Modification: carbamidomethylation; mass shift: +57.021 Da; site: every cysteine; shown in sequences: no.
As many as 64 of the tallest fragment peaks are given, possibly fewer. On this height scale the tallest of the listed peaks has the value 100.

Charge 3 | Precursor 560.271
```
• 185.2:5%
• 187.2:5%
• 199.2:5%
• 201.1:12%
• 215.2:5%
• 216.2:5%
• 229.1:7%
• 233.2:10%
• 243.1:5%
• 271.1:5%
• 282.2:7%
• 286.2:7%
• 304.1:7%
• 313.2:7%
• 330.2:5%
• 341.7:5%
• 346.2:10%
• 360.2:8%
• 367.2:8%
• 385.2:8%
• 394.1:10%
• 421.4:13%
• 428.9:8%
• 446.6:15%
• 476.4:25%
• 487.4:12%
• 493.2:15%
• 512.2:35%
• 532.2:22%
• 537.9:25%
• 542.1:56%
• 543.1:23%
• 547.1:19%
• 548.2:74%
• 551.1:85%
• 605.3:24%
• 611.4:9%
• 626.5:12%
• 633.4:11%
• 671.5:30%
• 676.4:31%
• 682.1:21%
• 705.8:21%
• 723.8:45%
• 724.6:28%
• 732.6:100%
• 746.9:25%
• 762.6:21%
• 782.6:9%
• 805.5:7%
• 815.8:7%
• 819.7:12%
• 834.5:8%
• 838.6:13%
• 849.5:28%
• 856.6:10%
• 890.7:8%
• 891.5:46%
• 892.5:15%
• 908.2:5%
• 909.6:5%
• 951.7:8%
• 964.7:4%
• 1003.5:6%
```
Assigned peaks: 185.2 -> y1, 313.2 -> y2, 476.4 -> y3, 605.3 -> y4, 676.4 -> y5, 805.5 -> y6, 547.1 -> y9^2, 723.8 -> y13^2, 233.2 -> b2, 304.1 -> b3, 1003.5 -> b10, 215.2 -> b2-H2O, 286.2 -> b3-H2O, 385.2 -> b8-H2O^2, 428.9 -> b9-H2O^2, 537.9 -> b11^2 or y9-H2O^2
Best candidate: TMAPVSLSSEAEYQR(+10)
How sure: 99%
Explained intensity: 21%; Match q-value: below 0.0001; Source protein: Ornithine aminotransferase 2 (rocD2, P60297); Location: 145-159; Species: Staphylococcus aureus; Order not fixed by the main ion series: T1-M2, P4-S6, L7-S9

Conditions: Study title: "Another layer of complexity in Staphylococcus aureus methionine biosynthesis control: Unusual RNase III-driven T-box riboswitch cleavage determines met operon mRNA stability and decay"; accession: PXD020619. The origin of the sample is Staphylococcus aureus subsp. aureus str. Newman. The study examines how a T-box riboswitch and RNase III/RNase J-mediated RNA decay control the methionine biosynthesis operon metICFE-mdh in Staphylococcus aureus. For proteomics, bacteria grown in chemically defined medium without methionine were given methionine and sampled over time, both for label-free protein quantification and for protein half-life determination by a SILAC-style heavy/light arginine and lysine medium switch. Experimental condition: strain: Newman; material: cells; medium: chemically defined medium without methionine; treatment: methionine addition after methionine deprivation; dose: 10 mM methionine. The enzyme used for digestion was trypsin. Fragment tolerance: 0.5 m/z.